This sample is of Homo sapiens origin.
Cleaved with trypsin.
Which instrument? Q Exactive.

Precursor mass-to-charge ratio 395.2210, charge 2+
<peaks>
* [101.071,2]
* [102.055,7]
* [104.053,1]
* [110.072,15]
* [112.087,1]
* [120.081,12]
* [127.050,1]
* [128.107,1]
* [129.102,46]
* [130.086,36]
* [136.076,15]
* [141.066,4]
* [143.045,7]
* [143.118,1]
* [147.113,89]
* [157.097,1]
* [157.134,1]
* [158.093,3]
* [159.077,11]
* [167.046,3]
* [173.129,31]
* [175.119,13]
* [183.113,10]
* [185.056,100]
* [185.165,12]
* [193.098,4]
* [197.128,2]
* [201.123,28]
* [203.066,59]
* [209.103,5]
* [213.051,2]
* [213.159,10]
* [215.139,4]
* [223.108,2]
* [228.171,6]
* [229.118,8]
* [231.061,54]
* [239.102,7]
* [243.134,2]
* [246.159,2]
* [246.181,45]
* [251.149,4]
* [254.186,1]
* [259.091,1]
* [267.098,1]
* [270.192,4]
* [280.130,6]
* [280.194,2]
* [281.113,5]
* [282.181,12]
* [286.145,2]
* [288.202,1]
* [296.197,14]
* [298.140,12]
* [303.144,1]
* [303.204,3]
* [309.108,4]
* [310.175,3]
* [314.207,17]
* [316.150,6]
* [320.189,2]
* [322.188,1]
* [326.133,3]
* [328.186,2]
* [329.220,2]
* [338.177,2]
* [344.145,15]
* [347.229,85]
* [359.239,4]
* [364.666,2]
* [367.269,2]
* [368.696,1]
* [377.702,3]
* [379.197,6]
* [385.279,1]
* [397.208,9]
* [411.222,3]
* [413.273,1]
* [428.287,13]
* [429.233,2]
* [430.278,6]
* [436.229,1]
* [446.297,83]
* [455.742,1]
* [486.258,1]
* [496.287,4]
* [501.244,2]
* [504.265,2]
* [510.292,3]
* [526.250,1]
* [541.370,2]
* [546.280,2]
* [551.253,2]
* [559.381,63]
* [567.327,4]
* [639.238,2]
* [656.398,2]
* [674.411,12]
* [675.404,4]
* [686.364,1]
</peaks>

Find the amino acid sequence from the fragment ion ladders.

The 2+ precursor at m/z 395.2210 corresponds to a neutral mass of 788.427 Da.

From a start of water plus a proton (19.018), the y ions read from the C-terminal end:
y1 147.113: +128.095 = K
y2 246.181: +99.068 = V
y3 347.229: +101.048 = T
y4 446.297: +99.068 = V
y5 559.381: +113.084 = L/I
y6 674.411: +115.030 = D
From the last y ion to the whole peptide (MH+): 115.02 = D

b series | from N-terminus | start H+ (1.007):
b2 231.061: +230.054 = a mass that would fit D + D
b3 344.145: +113.084 = L/I

DDLVTVK, calculated mass 788.428 Da, is the peptide that was matched. Telling L from I takes more than these masses.

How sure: very high, 99%
Peak identities: 147.113: y1+, 347.229: y3+, 446.297: y4+, 559.381: y5+, 203.066: a2+, 231.061: b2+, 129.102: y1-H2O+, 246.181: y2+, 130.086: y1-NH3+, 173.129: internal-VT-CO, 201.123: internal-VT, 314.207: internal-LVT, 344.145: b3+, 296.197: internal-LVT-H2O, 428.287: y4-H2O+, 185.165: internal-LV-CO, 674.411: y6+, 213.159: internal-LV, 183.113: internal-VT-H2O, 229.118: internal-DL, 228.171: y2-H2O+, 316.150: a3+, 215.139: y4-NH3++, 326.133: b3-H2O+, 280.194: y5++, 656.398: y6-H2O+, 329.220: y3-H2O+, 213.051: b2-H2O+, 541.370: y5-H2O+, 429.233: internal-DLVT, 328.186: internal-DLV, 526.250: b5-H2O+, 413.273: internal-LVTV